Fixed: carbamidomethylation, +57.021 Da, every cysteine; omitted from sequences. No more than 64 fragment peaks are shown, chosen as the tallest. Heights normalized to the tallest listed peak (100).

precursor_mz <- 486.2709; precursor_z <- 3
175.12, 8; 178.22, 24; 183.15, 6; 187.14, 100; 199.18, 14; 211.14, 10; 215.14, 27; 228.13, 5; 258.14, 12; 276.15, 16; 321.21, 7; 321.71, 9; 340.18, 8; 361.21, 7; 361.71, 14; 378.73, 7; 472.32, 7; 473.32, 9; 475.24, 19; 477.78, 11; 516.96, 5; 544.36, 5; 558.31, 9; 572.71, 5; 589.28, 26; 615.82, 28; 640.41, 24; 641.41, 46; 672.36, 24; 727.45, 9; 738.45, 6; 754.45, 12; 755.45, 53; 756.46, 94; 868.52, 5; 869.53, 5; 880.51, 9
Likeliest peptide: LIDRVSAINWNR (99%)
PTMs: none; Explained intensity: 22%; Bonds covered: 6 of 11; Protein's organism: Mycolicibacterium smegmatis
Annotated peaks:
  615.82 y10++
  589.28 y4
  672.36 y11++
  475.24 y3
  199.18 a2
  258.14 internal VSA
  558.31 y9++
  175.12 y1
  869.53 b8 M+1
  868.52 b8

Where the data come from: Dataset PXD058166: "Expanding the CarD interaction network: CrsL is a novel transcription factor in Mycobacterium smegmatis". Sample origin: Mycolicibacterium smegmatis. Recorded for this sample: material: cells; genotype: wild type (untagged); time: stationary phase (24 h); medium: Middlebrook 7H9 with 0.2% glycerol and 0.05% Tween 80; extract: anti-FLAG immunoprecipitation eluate. The digest was prepared with trypsin. Which instrument and fragmentation? Orbitrap Fusion Lumos and HCD.